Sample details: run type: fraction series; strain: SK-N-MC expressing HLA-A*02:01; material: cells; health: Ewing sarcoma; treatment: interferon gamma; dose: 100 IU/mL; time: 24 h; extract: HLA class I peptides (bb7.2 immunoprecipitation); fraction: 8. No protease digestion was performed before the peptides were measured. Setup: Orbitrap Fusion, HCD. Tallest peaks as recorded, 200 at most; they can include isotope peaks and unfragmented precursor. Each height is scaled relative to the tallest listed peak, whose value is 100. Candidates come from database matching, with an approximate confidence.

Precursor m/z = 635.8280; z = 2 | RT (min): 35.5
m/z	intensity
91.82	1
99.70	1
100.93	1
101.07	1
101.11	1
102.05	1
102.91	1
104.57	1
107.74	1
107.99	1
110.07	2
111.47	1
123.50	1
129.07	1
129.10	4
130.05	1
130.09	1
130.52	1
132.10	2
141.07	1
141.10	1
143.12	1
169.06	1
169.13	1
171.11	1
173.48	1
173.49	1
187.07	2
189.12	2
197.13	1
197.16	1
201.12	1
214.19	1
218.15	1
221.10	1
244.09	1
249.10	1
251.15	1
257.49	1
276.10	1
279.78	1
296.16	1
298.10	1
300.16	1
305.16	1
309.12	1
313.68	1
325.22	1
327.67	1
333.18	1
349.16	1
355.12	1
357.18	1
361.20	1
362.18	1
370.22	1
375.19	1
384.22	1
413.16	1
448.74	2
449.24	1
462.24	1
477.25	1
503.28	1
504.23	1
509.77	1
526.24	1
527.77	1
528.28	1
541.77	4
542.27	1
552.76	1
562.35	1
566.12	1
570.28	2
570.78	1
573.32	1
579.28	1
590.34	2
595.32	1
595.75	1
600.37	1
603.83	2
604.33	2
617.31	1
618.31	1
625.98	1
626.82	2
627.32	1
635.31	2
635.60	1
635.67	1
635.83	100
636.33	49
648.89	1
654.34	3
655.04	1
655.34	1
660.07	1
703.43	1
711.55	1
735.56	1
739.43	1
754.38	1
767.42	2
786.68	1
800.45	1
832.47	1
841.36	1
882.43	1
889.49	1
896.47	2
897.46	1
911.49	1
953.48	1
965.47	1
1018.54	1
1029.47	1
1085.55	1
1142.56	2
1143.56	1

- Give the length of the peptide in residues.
  11 residues in total.

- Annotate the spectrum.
  y1 +L: 132.10
y2 +G: 189.12
y4 +GE: 375.19
y5 +E: 504.23
y6 +L: 617.31
y7 +H: 754.38
y8 +Q: 882.43
y9 +M(+15.99): 1029.47
b5: 654.34
b5^2: 327.67
b6 +L: 767.42
b6^2: 384.22
b7 +E: 896.47
b7^2: 448.74
b8 +G: 953.48
b8^2: 477.25
b9^2 +E: 541.77
b10^2 +G: 570.28
y2-H2O: 171.11
y3-H2O: 300.16
y4-H2O: 357.18
y9-CH4SO: 965.47
b3-CH4SO: 325.22
b5-CH4SO: 590.34
b6-CH4SO: 703.43
b7-CH4SO: 832.47
b8-CH4SO: 889.49
b9-CH4SO: 1018.54
a1: 101.11
a2: 214.19
a6: 739.43
parent-CH4SO^2: 603.83
parent-H2O^2: 626.82
parent^2: 635.83
GEG internal: 244.09
M(+15.99)QH internal: 413.16
IM(+15.99)QH internal: 526.24
immonium Q: 101.07
immonium E: 102.05
immonium H: 110.07
b7^2+i: 449.24
b9^2+i: 542.27
b10^2+i: 570.78
parent-CH4SO^2+i: 604.33
y6+i: 618.31
parent-H2O^2+i: 627.32
parent^2+i: 636.33
b5+i: 655.34
b7+i: 897.46

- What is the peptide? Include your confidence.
  KIM(+15.99)QHLEGEGL - 0.99

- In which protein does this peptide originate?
  Mitochondrial ribosome-associated GTPase 1 (MTG1, Q9BT17), residues 95 to 105.

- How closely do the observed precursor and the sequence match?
  We calculate m/z 635.8266, so the error is +2.1 ppm.

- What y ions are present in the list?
  y1, y2, y4, y5, y6, y7, y8 and y9.